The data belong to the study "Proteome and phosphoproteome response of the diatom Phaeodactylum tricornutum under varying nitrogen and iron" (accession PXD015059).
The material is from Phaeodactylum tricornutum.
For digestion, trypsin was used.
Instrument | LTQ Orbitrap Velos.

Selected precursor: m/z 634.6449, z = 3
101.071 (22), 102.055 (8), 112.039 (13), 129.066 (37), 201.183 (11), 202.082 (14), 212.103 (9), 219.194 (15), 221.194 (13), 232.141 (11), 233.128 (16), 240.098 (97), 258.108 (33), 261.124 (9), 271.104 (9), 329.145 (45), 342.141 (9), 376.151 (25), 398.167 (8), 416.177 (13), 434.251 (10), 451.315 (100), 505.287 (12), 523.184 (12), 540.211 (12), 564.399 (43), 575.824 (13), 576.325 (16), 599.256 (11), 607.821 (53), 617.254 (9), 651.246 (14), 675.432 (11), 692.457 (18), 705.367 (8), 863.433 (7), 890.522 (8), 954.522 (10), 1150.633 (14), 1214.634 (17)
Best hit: [Acetyl]-SQASNSAPYDM[Oxidation]QIK[iTRAQ8plex]
Confidence in the match: 99%
Lower-ranked matches: none found
Elemental formula: C73[13C]7H128N21[15N]O29S
Monoisotopic mass: 1900.9143 Da
Intensity explained: 77%
Bonds covered: 9 of 13
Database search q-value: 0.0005
Taxon: Phaeodactylum tricornutum
Precursor neutral mass: 1900.913 Da
Assignments: y1 at 451.315, y2 at 564.399, y3 at 692.457, y5 at 954.522, y7 at 1214.634, y7²⁺ at 607.821, b2 at 258.108, b3 at 329.145, b4 at 416.177, b6 at 617.254, y3-NH3 at 675.432, y5-CH4SO at 890.522, y7-CH4SO at 1150.633, y7-CH4SO²⁺ at 575.824, b2-H2O at 240.098, b4-H2O at 398.167, a1 at 102.055, SN internal at 202.082, PY-CO internal at 233.128, PY internal at 261.124, PYD internal at 376.151, PYDM[Oxidation] internal at 523.184, PYDM[Oxidation]Q internal at 651.246, immonium Q at 101.071, y7-CH4SO²⁺ 13C at 576.325